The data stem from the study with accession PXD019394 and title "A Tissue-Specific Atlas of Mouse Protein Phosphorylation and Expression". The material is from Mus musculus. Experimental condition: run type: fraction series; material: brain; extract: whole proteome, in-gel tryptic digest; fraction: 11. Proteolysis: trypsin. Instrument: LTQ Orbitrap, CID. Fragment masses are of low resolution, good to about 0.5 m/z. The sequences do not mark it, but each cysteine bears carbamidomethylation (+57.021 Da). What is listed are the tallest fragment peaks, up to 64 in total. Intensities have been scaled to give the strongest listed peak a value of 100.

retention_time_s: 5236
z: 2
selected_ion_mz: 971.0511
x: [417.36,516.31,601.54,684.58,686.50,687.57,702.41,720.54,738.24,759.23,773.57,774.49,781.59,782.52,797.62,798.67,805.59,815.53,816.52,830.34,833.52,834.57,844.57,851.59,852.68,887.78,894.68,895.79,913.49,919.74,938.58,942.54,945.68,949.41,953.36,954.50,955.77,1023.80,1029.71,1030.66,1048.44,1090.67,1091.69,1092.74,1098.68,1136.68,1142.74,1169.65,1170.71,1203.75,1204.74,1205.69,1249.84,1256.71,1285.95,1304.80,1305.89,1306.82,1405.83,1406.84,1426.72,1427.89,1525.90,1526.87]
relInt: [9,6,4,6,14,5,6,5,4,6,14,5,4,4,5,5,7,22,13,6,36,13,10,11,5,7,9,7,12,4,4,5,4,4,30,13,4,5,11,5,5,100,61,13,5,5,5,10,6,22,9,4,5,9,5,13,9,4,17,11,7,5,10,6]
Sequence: TYASLTTLPVLATIVSYK
Posterior probability: 90%
Close rivals: none close
Modifications: none | Theoretical neutral mass: 1940.0870 Da | Precursor mass error: +0.3 ppm | Matched intensity: 51% | Bond coverage: 6 of 17 | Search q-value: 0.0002 | Source protein: Complex I assembly factor TMEM126B, mitochondrial (Tmem126b, Q9D1R1) | Location: 106-123 | Observed mass: 1940.088 Da
Labelled peaks: b7 = 738.24, y7 = 781.59, b8-H2O = 833.52, b8-H2O isotope = 834.57, b8 = 851.59, b8 isotope = 852.68, y8 = 894.68, y8 isotope = 895.79, b10-H2O = 1029.71, b10-H2O isotope = 1030.66, y10 = 1090.67, y10 isotope = 1091.69, b11-H2O = 1142.74, y11 = 1203.75, y11 isotope = 1204.74, y12 = 1304.80, y12 isotope = 1305.89, y13 = 1405.83, y13 isotope = 1406.84